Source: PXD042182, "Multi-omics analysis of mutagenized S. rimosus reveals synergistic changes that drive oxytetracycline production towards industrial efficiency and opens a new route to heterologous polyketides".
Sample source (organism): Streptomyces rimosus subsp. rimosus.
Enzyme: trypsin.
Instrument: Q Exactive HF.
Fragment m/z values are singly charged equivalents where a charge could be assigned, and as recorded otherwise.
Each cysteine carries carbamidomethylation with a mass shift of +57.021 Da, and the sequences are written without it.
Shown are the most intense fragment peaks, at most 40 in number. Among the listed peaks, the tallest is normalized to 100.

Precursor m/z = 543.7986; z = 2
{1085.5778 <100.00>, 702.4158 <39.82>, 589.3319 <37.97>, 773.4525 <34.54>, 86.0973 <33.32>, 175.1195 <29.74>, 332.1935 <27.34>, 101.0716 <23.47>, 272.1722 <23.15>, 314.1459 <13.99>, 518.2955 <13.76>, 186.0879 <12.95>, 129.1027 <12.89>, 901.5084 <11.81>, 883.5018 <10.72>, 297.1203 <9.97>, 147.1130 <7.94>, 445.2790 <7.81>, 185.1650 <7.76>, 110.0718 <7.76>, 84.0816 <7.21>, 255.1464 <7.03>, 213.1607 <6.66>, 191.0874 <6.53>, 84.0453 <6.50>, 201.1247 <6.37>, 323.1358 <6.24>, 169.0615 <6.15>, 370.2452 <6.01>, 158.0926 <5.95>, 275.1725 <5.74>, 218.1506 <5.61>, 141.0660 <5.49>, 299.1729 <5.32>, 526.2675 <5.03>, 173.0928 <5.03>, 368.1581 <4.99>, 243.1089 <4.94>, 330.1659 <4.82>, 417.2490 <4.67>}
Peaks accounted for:
y1	175.1195
y3	417.2490
y4	518.2955
y5	589.3319
y6	702.4158
y7	773.4525
y8	901.5084
b2	186.0879
b3	314.1459
y8-H2O	883.5018
b2-NH3	169.0615
b3-NH3	297.1203
b4-NH3	368.1581
a2	158.0926
int. AT	173.0928
int. NQ	243.1089
immonium E-H2O	84.0453
immonium L/I	86.0973
immonium Q	101.0716
Leading candidate: ANQALATLER
Est. probability: 99%
Formula: C45H79N15O16
Theoretical neutral mass: 1085.5829 Da
Precursor mass error: -0.3 ppm
Bonds covered: 7 of 9
From protein: DNA integrity scanning protein DisA (disA, A0ABY3Z5Z6)
Taxon: Streptomyces rimosus
Precursor neutral mass: 1085.583 Da
Residues the ladder does not order: A1-N2, L8-E9